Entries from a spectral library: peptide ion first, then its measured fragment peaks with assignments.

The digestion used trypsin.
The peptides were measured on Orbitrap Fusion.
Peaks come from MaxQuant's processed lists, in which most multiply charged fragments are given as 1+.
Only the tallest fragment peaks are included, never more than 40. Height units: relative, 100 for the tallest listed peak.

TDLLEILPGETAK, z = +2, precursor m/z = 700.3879
* (110.07,9)
* (120.08,9)
* (129.10,12) "y1-H2O"
* (136.08,17)
* (143.12,6)
* (147.11,5) "y1"
* (159.08,19) "internal-GE-CO"
* (171.08,6)
* (175.12,5)
* (178.05,14)
* (187.07,17) "internal-GE"
* (189.09,10) "a2"
* (192.02,5)
* (199.18,12) "internal-LL-CO"
* (210.03,11)
* (213.09,10)
* (217.08,41) "b2"
* (227.18,10) "internal-LL"
* (229.12,4) "internal-DL"
* (243.14,12) "internal-LE"
* (244.09,14)
* (284.13,9)
* (312.16,7) "b3-H2O"
* (319.20,12) "y3"
* (330.17,46) "b3"
* (356.22,6)
* (376.15,5)
* (385.17,6) "internal-PGET"
* (443.25,7) "b4"
* (456.21,11) "internal-PGETA"
* (569.29,5)
* (572.29,9) "b5"
* (602.31,100) "y6"
* (715.39,41) "y7"
* (828.48,20) "y8"
* (910.54,22)
* (957.52,23) "y9"
* (1070.61,12) "y10"
* (1071.60,4)
* (1333.68,6)
How sure: 0.99

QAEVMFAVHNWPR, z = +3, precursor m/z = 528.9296
* (102.06,44) "imm(E)"
* (104.05,22) "imm(M)"
* (110.07,79) "imm(H)"
* (120.08,72) "imm(F)"
* (129.10,100)
* (136.08,23)
* (143.12,22)
* (154.10,30)
* (155.08,83)
* (157.10,45)
* (171.11,24)
* (175.12,35) "y1"
* (182.09,19) "b2-H2O"
* (183.08,24) "b2-NH3"
* (183.11,29)
* (192.02,26)
* (199.11,19)
* (201.12,46)
* (221.71,19)
* (251.12,26)
* (256.13,35)
* (272.17,24) "y2"
* (286.14,22)
* (350.15,19) "internal-MFA"
* (355.18,38) "y5++"
* (411.18,21) "b4-NH3"
* (458.25,22) "y3"
* (543.36,22)
* (572.30,51) "y4"
* (574.33,67)
* (672.40,42)
* (687.41,74)
* (709.36,70) "y5"
* (771.47,30)
* (808.42,43) "y6"
* (857.51,31)
* (879.45,30) "y7"
* (900.51,23)
* (1026.52,24)
* (1026.53,23) "y8"
How sure: 0.99